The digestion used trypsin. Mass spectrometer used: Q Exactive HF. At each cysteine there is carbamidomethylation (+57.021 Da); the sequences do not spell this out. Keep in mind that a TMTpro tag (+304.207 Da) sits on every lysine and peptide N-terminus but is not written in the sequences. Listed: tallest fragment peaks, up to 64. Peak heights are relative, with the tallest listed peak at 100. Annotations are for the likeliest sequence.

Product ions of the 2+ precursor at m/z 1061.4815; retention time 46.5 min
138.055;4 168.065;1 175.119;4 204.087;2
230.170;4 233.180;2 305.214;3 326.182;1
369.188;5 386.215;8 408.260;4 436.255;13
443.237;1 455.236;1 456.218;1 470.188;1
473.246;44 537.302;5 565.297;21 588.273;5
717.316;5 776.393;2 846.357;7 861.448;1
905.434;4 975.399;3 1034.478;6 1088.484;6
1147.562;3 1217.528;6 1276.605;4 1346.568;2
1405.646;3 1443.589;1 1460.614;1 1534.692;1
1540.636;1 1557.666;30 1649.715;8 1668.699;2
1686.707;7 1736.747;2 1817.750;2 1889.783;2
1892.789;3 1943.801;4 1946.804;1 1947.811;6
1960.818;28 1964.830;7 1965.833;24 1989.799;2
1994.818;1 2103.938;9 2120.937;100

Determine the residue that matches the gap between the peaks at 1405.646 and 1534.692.
A gap of 129.046 fits glutamate (E), residue mass 129.043.

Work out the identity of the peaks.
175.119  y1
305.214  whole tag
369.188  y4-NH3
386.215  y4
408.260  a1
436.255  b1
455.236  y5-H2O
456.218  y5-NH3
470.188  internal-EPNE
473.246  y5
537.302  a2
565.297  b2
588.273  y6
717.316  y7
776.393  b4
846.357  y8
905.434  b5
975.399  y9
1034.478  b6
1088.484  y10
1147.562  b7
1217.528  y11
1276.605  b8
1346.568  y12
1405.646  b9
1443.589  y13-NH3
1460.614  y13
1534.692  b10
1540.636  y14-NH3
1557.666  y14
1649.715  b11
1668.699  y15-H2O
1686.707  y15
1736.747  b12

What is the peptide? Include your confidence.
MEPNEELEEEDSPGGR
Certainty: almost certain, 99%